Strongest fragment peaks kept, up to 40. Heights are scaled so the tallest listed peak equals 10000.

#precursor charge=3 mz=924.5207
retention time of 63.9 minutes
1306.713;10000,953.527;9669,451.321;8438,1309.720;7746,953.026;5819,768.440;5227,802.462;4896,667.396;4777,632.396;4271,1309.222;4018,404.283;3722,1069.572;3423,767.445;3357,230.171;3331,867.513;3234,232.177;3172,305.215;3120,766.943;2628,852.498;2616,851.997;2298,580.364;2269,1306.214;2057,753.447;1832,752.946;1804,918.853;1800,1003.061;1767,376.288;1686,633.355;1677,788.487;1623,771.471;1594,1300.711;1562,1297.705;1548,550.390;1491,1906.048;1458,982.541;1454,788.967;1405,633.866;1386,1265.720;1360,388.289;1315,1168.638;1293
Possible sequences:
* [TMTpro]-VLDRPGPPEGPLAVSDVTSEK[TMTpro] | 0.99
Molecular formula: C110[13C]14H205N27[15N]4O39
Monoisotopic mass: 2770.5362 Da
Share of listed intensity explained: 62%
From protein: Titin (Ttn, A2ASS6)
Position in protein: 23340-23360
Taxon: Mus musculus
Order not shown by the fragments: L2-D3, R4-E9, G10-L12
Labelled peaks: y1 (451.321) | y2 (580.364) | y3 (667.396) | y4 (768.440) | y5 (867.513) | y6 (982.541) | y7 (1069.572) | y8 (1168.638) | b1 (404.283) | b3 (632.396) | b9 (1265.720) | b12(2+) (766.943) | b13(2+) (802.462) | b14(2+) (851.997) | b16(2+) (953.026) | b4-NH3 (771.471) | a1 (376.288) | precursor-NH3(3+) (918.853) | intact tag (305.215) | b12(2+) iso1 (767.445) | b14(2+) iso1 (852.498) | b16(2+) iso1 (953.527)

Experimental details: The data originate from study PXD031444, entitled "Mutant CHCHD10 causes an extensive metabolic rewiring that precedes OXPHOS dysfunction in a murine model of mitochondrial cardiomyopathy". The sample was sourced from Mus musculus. Sample details: material: heart. Digest: trypsin. The fragmentation method was HCD, and the measurements were made on Orbitrap Fusion Lumos.